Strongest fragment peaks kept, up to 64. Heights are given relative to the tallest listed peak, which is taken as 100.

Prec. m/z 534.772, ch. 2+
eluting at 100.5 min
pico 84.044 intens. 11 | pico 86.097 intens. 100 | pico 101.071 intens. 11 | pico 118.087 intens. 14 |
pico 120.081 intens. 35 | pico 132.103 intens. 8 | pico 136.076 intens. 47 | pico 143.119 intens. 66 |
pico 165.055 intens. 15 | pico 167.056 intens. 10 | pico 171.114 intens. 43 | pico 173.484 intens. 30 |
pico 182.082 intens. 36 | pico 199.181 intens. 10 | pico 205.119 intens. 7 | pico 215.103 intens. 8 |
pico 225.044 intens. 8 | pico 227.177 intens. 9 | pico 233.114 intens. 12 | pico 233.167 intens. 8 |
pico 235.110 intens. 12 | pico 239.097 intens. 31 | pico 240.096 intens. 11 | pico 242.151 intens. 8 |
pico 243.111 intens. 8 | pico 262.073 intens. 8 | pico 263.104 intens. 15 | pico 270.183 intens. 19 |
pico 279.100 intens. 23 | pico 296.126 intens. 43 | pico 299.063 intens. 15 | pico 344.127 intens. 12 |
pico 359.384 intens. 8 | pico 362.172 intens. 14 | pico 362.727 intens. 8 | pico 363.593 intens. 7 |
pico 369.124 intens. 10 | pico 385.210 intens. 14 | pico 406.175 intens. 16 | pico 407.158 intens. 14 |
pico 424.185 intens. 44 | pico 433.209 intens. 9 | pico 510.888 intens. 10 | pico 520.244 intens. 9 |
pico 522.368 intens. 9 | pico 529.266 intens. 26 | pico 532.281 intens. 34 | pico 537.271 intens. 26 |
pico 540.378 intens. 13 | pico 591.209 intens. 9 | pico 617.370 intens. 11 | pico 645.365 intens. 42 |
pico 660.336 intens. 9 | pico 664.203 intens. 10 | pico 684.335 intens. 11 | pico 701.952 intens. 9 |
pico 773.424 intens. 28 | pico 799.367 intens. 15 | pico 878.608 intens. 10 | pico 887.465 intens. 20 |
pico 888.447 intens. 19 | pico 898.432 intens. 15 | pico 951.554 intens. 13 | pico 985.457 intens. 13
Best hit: GLVDFIQNY - 99%
Mods: none
Elemental formula: C50H73N11O15
Explained intensity: 67%
Source protein: Roquin-2 (RC3H2, Q9HBD1)
Species: Homo sapiens
Observed mass: 1067.529 Da
Order not shown by the fragments: G1-L2
Peak identities: 182.082 y1, 296.126 y2, 424.185 y3, 537.271 y4, 684.335 y5, 799.367 y6, 898.432 y7, 171.114 b2, 270.183 b3, 385.210 b4, 532.281 b5, 645.365 b6, 773.424 b7, 887.465 b8, 279.100 y2-NH3, 406.175 y3-H2O, 407.158 y3-NH3, 520.244 y4-NH3, 143.119 a2, 617.370 a6, 215.103 internal VD, 235.110 internal DF-CO, 242.151 internal IQ, 243.111 internal QN, 263.104 internal DF, 362.172 internal VDF, 84.044 Imm-Q-NH3, 86.097 Imm-L/I, 101.071 Imm-Q, 120.081 Imm-F, 136.076 Imm-Y

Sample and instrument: Organism: Homo sapiens. Experimental condition: run type: fraction series; strain: SK-N-MC expressing HLA-A*02:01; material: cells; health: Ewing sarcoma; treatment: untreated; extract: HLA class I peptides (bb7.2 immunoprecipitation); fraction: 1. The peptides went into the measurement without being digested by a protease. Run on Orbitrap Fusion.